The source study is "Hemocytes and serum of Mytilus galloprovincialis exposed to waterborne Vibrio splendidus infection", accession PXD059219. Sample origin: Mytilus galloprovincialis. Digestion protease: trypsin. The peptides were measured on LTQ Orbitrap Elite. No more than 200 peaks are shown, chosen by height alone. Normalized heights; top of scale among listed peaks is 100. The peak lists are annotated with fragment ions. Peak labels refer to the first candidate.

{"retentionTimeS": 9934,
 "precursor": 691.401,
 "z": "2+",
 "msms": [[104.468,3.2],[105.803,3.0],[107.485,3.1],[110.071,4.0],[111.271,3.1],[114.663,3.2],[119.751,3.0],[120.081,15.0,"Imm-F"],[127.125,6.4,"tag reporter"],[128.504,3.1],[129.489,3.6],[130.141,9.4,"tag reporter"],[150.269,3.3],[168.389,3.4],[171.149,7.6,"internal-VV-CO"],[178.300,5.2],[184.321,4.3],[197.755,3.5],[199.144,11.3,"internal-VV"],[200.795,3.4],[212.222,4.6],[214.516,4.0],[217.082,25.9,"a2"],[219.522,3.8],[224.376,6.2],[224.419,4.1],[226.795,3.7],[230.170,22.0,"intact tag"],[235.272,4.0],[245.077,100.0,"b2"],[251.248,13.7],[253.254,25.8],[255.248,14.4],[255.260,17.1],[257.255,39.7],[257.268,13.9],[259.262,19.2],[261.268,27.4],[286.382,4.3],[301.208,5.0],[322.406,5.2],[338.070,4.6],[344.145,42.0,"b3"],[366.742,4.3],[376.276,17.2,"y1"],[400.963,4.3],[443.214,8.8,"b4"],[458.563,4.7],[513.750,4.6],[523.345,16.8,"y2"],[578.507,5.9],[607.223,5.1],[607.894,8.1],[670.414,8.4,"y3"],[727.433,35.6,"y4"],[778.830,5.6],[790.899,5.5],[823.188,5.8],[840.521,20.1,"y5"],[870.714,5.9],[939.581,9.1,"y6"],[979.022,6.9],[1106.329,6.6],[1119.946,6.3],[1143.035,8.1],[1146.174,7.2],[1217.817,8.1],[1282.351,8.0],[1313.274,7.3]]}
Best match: DEVVVIGFFK[+229.1629]
Probability correct: 99%
Modified residues: a TMT 6/10/11-plex tag on K10; Formula: C64[13C]4H105N12[15N]O17; Monoisotopic mass: 1380.7856 Da; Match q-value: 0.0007; Observed mass: 1380.787 Da; Order taken from the database: D1-E2